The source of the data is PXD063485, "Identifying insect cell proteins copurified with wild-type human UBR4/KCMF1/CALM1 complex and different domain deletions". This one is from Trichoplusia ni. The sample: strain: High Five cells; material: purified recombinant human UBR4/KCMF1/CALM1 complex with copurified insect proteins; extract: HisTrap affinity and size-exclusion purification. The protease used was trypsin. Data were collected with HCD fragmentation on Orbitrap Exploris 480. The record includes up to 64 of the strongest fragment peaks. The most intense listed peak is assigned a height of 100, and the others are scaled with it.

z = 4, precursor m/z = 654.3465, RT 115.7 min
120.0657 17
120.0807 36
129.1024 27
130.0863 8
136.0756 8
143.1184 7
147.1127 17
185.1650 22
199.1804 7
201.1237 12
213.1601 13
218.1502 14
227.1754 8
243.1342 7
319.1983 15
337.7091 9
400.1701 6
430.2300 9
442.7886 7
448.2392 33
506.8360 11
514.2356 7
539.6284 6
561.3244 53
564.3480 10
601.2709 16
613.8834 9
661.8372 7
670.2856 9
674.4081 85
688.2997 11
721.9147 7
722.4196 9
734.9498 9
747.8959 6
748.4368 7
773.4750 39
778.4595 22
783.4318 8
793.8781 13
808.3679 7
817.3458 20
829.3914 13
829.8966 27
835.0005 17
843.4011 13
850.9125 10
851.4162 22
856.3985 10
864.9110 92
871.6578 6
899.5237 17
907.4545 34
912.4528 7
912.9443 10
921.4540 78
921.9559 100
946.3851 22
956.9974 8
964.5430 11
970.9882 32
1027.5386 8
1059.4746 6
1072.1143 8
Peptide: [Carbamyl]-ERANSSEELLEREAALVLLETAK
How sure: 65%
Identified fragments: y1 at 147.1127 | y2 at 218.1502 | y3 at 319.1983 | y4 at 448.2392 | y5 at 561.3244 | y6 at 674.4081 | y6^2+ at 337.7091 | y7 at 773.4750 | y13^2+ at 721.9147 | y14^2+ at 778.4595 | y15^2+ at 835.0005 | y16^2+ at 899.5237 | b4 at 514.2356 | b5 at 601.2709 | b6 at 688.2997 | b7 at 817.3458 | b8 at 946.3851 | b9 at 1059.4746 | b13^2+ at 793.8781 | b14^2+ at 829.3914 | b15^2+ at 864.9110 | b16^2+ at 921.4540 | b17^2+ at 970.9882 | b18^2+ at 1027.5386 | y1-H2O at 129.1024 | y1-NH3 at 130.0863 | y2-NH3 at 201.1237 | y4-H2O at 430.2300 | b6-H2O at 670.2856 | b7-H2O^2+ at 400.1701 | b15-NH3^2+ at 856.3985 | b16-H2O^2+ at 912.4528 | b16-NH3^2+ at 912.9443 | internal LV-CO at 185.1650 | internal LL-CO at 199.1804 | internal LV at 213.1601 | internal LL at 227.1754 | internal EL at 243.1342 | y13^2+ iso1 at 722.4196 | b16^2+ iso1 at 921.9559